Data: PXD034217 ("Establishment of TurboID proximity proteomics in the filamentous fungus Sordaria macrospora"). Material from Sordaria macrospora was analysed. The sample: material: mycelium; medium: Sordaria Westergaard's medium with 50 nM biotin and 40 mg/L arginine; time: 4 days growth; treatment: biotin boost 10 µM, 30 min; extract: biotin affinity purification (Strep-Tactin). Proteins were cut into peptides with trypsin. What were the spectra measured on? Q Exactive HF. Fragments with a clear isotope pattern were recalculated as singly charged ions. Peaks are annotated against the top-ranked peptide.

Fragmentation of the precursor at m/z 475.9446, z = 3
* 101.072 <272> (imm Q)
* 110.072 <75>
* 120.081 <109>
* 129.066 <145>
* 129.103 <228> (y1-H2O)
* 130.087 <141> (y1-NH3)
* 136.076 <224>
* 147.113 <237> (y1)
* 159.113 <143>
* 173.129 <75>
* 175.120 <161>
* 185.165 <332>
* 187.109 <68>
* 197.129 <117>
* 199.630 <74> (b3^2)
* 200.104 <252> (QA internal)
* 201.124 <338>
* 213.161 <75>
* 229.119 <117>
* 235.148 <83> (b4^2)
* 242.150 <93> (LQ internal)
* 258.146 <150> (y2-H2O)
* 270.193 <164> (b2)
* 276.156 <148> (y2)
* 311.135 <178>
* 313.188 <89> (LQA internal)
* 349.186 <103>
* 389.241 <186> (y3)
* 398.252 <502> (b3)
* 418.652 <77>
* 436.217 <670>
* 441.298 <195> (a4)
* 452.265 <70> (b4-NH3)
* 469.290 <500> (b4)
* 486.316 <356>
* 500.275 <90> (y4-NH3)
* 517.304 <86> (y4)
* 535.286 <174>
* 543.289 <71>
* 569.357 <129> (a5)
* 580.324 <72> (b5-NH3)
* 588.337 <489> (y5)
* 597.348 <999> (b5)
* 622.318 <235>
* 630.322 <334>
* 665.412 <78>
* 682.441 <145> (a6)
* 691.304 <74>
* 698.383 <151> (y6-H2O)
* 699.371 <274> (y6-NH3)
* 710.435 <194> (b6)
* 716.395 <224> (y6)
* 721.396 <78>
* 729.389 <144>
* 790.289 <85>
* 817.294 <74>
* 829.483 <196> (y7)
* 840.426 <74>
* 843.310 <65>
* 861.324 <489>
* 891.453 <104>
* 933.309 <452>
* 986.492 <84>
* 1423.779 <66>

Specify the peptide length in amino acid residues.
It has 12 residues.

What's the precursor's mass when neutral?
First m/z − 1.00728, then × 3: 1424.812 Da.

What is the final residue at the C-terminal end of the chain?
It is lysine (K).

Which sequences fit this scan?
RLQAQLQAQLEK (prob. 0.99)

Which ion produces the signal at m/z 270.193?
m/z 270.193 is assigned as b2, that is, the first 2 residues (RL), charge 1+.

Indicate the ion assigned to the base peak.
That's b5 at m/z 597.348, in other words the first 5 residues (RLQAQ), charge 1+.

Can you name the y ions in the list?
y1, y2, y3, y4, y5, y6 and y7.

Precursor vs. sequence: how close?
The computed m/z is 475.9439; the error is therefore +1.4 ppm.